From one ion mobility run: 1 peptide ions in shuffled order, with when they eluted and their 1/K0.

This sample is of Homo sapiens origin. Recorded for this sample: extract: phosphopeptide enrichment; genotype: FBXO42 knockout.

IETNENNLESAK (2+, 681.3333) RT 12.1 min; 1/K0 = 0.944